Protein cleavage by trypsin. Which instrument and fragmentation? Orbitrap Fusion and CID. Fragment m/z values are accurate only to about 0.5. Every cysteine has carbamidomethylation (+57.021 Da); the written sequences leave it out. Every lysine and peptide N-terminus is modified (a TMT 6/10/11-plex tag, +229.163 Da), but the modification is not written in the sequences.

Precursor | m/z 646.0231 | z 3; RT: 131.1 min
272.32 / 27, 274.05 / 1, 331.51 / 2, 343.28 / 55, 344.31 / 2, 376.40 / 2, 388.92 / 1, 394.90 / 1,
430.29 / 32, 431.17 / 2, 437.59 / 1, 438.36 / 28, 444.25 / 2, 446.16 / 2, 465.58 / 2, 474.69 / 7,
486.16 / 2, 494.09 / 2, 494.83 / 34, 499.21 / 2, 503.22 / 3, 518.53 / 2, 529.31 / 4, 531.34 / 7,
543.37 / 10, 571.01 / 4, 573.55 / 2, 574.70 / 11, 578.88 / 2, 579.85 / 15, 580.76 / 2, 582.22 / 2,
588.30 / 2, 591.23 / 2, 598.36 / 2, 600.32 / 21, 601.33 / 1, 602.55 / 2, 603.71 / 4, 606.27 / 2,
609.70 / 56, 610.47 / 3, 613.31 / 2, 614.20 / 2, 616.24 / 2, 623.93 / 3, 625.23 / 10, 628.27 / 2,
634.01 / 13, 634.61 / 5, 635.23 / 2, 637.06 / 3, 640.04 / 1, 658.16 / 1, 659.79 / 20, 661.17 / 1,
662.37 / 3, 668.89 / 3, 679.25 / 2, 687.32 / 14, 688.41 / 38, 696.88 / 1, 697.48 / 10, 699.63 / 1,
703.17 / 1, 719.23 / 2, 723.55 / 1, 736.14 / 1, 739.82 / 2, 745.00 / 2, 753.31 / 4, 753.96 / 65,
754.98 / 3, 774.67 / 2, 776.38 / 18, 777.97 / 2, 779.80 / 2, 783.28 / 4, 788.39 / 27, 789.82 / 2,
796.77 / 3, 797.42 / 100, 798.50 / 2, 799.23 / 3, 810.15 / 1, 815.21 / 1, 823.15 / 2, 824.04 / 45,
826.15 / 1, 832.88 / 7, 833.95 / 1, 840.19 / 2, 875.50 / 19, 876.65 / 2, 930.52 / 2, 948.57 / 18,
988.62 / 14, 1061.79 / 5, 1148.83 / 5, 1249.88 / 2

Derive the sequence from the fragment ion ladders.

In neutral form, the 3+ precursor at m/z 646.0231 has a mass of 1935.047 Da.

y-ion series, C-terminus onward, starting at 19.018 (water plus a proton):
y? 343.28: +324.26 = a gap of unknown composition
y? 430.29: +87.01 = S
y? 543.37: +113.08 = L/I
y? 600.32: +56.95 = G
y? 687.32: +87.00 = S
y? 788.39: +101.07 = T
y? 948.57: +160.18 = C(+57.02)
From the final y ion to the whole peptide (MH+): 987.48 = a gap of unknown composition

We read the b series from the N-terminus, starting from a proton (1.007):
b2 444.25: +443.24 = a gap that could be D + V, or L/I + T, after taking off the terminal +229.16
b3 591.23: +146.98 = F
b4 662.37: +71.14 = A
b5 776.38: +114.01 = N
b6 875.50: +99.12 = V
b7 988.62: +113.12 = L/I
b8 1148.83: +160.21 = C(+57.02)

Sequence with mass gaps: <443.24>FANVLCTSGLS<324.26>. Each L may be isoleucine.

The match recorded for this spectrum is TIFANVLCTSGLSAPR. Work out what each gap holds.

443.24: (tmt)-TI, 443.295 by calculation
324.26: APR, 324.191 by calculation
Peptide mass: 1935.045 Da (calculated).

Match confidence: very high
Assignments: y3 (343.28), y4 (430.29), y5 (543.37), y6 (600.32), y7 (687.32), y8 (788.39), y9 (948.57), y9(2+) (474.69), y10(2+) (531.34), b2 (444.25), b3 (591.23), b4 (662.37), b5 (776.38), b6 (875.50), b6(2+) (438.36), b7 (988.62), b7(2+) (494.83), b8 (1148.83), b8(2+) (574.70), b9(2+) (625.23), b10(2+) (668.89), b11(2+) (697.48), b12(2+) (753.96), b13(2+) (797.42), b14(2+) (832.88), b10-H2O(2+) (659.79), b11-H2O(2+) (688.41), b12-H2O(2+) (745.00), b14-H2O(2+) (824.04), y2 or y5(2+) (272.32), y4+i (431.17), y6+i (601.33), b6+i (876.65)